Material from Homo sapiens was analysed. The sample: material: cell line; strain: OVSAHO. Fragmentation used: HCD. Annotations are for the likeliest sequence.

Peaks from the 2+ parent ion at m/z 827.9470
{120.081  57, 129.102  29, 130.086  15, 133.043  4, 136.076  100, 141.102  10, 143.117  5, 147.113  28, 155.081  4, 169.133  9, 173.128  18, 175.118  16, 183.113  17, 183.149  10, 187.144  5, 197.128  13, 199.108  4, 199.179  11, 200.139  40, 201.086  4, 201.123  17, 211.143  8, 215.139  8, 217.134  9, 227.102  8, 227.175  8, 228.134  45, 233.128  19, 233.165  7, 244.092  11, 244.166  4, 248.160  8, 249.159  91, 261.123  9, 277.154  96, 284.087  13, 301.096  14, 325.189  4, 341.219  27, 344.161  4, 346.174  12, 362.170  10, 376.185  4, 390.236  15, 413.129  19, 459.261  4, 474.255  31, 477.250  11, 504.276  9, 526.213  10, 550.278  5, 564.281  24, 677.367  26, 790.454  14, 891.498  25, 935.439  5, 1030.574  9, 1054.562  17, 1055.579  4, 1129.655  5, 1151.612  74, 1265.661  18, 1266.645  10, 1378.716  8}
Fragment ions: Y immonium 136.076 | b2 277.154 | a2 249.159 | y10 1151.612 | internal LN 228.134 | y2-18 200.139 | y1-18 129.102 | y1 147.113 | internal LLN 341.219 | y6 677.367 | y8 891.498 | y5 564.281 | internal PY-28 233.128 | y11 1265.661 | y2-17 201.123 | y9 1054.562 | b3 390.236 | y1-17 130.086 | y7 790.454 | internal TI-18 197.128 | internal LL-28 199.179 | y4 477.250 | internal PYT 362.170 | internal PY 261.123 | b4 504.276 | internal LL 227.175 | internal TI 215.139 | internal TI-28 187.144 | C(cam) immonium 133.043 | internal LNP 325.189 | internal PYT-18 344.161
Best match: YLLNPYTILSC[+57.0215]VAK (0.99)
PTMs: carbamidomethylation on C11
Theoretical neutral mass: 1653.8800 Da
Precursor mass error: -0.3 ppm
Bonds covered: 10 of 13
Species: Homo sapiens
Order taken from the database: Y1-L2, C11-A13